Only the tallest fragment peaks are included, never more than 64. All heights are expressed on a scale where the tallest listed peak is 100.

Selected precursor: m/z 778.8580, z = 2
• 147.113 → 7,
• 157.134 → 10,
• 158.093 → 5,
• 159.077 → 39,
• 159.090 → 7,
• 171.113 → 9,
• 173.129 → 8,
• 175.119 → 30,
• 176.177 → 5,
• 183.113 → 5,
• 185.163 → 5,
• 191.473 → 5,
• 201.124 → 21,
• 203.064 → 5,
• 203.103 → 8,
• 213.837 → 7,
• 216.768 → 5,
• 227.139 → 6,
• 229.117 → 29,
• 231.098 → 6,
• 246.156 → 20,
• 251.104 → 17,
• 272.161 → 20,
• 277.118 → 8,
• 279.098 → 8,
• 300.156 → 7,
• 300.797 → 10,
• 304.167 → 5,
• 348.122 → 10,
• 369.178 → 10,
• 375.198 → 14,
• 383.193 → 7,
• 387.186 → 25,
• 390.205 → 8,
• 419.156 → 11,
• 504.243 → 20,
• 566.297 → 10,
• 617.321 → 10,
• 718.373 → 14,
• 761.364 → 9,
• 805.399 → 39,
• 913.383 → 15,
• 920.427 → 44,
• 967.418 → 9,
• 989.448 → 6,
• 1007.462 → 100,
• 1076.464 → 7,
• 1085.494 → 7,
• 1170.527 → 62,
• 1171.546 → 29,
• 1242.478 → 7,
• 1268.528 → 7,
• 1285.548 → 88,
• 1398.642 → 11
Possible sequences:
1) SAIDYSDSTLEEAR	almost certain, 99%
PTMs: none | Calculated monoisotopic mass: 1555.7002 Da | Mass error: +0.8 ppm | Intensity explained: 72% | Backbone bonds with an ion: 12 of 13 | Residues the ladder does not order: S1-A2
What each peak is: {"175.12": "y1", "246.16": "y2", "375.20": "y3", "504.24": "y4", "617.32": "y5", "718.37": "y6", "805.40": "y7", "920.43": "y8", "1007.46": "y9", "1170.53": "y10", "1285.55": "y11", "1398.64": "y12", "159.08": "b2", "272.16": "b3", "387.19": "b4", "158.09": "y1-NH3", "989.45": "y9-H2O", "1268.53": "y11-NH3", "369.18": "b4-H2O", "201.12": "internal-ID-CO", "229.12": "internal-ID", "251.10": "internal-YS", "279.10": "internal-DY", "300.16": "internal-AID"}

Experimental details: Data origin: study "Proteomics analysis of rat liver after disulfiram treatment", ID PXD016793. This sample is of Rattus norvegicus origin. The sample: strain: Sprague-Dawley; material: liver; treatment: disulfiram; dose: 100 mg/kg body weight; medium: standard diet; time: 12 weeks. Digestion of the proteins employed trypsin. The instrument was Q Exactive, and the fragmentation method was HCD.